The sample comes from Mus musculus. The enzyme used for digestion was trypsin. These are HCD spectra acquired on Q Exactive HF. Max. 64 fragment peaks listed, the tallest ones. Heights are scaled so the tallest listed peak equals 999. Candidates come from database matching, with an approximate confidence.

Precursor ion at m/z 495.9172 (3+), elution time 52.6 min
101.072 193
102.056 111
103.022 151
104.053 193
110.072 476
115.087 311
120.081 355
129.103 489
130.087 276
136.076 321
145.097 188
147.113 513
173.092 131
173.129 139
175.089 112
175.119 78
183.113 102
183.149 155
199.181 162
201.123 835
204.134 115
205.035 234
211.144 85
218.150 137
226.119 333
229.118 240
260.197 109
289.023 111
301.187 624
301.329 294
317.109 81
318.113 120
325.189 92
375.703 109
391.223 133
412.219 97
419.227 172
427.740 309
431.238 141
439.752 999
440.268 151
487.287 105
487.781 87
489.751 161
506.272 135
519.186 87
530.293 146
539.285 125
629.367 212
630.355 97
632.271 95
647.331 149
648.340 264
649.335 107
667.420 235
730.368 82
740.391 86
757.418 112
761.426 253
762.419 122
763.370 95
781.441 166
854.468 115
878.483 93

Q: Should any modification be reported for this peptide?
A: No, nothing to report.

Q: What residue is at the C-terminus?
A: The residue is lysine (K).

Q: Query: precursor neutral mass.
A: 1484.730 Da, where the mass equals 3 times (m/z − 1.00728).

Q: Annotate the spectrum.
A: 101.07 is Imm-Q, 104.05 is Imm-M, 129.10 is y(1)-H2O, 130.09 is y(1)-NH3, 147.11 is y(1), 175.09 is a(2), 204.13 is y(2), 301.19 is y(3), 317.11 is internal DSGG, 318.11 is b(3), 325.19 is internal PQV, 412.22 is y(4)-NH3, 419.23 is y(8)-NH3^2, 427.74 is y(8)^2, 519.19 is b(6), 530.29 is y(5), 629.37 is y(6), 632.27 is b(7), 740.39 is y(7)-NH3, 757.42 is y(7), 854.47 is y(8)

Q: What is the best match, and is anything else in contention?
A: MADSGGLPQVTQPGK (very strong)